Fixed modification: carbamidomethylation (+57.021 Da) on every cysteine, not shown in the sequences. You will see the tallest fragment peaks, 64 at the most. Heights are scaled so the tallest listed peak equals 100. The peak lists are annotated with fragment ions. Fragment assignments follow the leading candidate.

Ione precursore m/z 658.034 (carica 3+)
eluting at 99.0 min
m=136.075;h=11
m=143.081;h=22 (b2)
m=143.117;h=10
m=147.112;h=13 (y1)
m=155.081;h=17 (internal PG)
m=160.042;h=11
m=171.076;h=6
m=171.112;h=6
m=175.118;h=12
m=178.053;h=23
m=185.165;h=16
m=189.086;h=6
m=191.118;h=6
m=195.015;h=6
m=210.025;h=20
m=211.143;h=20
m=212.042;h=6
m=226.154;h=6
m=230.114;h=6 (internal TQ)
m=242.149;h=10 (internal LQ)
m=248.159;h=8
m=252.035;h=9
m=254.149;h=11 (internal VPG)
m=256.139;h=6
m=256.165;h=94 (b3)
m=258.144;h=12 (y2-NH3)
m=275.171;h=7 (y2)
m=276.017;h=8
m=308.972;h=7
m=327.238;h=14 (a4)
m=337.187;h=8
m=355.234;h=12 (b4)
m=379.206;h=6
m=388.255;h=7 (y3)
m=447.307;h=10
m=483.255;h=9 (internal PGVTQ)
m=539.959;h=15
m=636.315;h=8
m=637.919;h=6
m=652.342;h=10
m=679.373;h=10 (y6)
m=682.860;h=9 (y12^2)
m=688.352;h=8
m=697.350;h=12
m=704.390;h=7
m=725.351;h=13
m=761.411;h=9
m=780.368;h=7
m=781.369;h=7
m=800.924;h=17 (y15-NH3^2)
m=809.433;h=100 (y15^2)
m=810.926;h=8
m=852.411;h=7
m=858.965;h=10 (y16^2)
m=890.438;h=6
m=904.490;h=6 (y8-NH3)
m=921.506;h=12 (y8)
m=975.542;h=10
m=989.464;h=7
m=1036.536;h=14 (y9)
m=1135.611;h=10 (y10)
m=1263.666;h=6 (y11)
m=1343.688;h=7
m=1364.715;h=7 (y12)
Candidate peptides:
1. AALVPGVTQVDNKSGFLQK (confidence 99%)
Modified residues: none
Formula: C88H146N24O27
Theoretical neutral mass: 1971.0789 Da
Share of listed intensity explained: 54%
Cleavages seen: 12 of 18
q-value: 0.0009
Source protein: Ribosome assembly protein METTL17, mitochondrial (METTL17, Q9H7H0)
Location: 28-46
Cleavage: one end was not made by the enzyme

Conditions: Organisms in this study: Homo sapiens and Mus musculus. For digestion, trypsin was used. The data come from Q Exactive.